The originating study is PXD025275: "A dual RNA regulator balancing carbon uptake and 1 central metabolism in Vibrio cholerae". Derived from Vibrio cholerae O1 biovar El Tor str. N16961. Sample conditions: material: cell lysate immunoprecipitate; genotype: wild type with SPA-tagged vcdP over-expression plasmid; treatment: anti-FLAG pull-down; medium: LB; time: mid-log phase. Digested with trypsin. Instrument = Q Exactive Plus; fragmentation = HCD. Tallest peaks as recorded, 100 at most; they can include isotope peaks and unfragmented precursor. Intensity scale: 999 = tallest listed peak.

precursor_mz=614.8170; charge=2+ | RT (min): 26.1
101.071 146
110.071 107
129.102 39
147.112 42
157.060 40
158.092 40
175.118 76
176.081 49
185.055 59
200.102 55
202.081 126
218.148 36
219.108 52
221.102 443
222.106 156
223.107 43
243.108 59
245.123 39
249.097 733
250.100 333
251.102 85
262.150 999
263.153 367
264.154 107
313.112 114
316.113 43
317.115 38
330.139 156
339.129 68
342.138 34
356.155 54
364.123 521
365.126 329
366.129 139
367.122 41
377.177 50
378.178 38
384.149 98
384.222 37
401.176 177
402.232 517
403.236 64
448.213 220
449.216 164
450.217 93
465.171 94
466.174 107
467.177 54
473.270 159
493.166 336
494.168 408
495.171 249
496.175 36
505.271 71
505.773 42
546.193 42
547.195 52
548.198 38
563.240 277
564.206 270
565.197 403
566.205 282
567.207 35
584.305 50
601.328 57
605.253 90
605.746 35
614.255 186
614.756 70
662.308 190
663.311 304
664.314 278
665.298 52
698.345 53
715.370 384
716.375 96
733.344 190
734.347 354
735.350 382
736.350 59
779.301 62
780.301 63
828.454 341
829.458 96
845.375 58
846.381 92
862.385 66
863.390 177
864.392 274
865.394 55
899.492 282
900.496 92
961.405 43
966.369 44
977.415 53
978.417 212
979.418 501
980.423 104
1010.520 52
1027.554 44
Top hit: SNQAINQAPSAK
Reliability: 99%
Formula: C50H85N17O19
Calculated monoisotopic mass: 1227.6208 Da
Error: -1.1 ppm
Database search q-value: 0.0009
Protein match: Aminobenzoyl-glutamate transport protein (VC_0863, Q9KTN8)
Position in protein: 2-13
Taxon: Vibrio cholerae
Measured neutral mass: 1227.619 Da
Marked peaks: y4+ at 402.232 | y7+ at 715.370 | y8+ at 828.454 | y9+ at 899.492 | b4+ at 401.176 | y5+ at 473.270 | b3+ at 330.139 | imm(Q) at 101.071 | b2+ at 202.081 | b3-NH3+ at 313.112 | b4-NH3+ at 384.149 | y7+ iso1 at 716.375 | y8+ iso1 at 829.458 | y9+ iso1 at 900.496 | y10-H2O++ at 505.271 | y4+ iso1 at 403.236 | b2-NH3+ at 185.055 | y6+ at 601.328 | y7-NH3+ at 698.345 | y10-NH3+ at 1010.520 | y6-NH3+ at 584.305 | y10+ at 1027.554 | y1+ at 147.112 | y10-H2O++ iso1 at 505.773 | y1-H2O+ at 129.102 | y4-H2O+ at 384.222 | y2+ at 218.148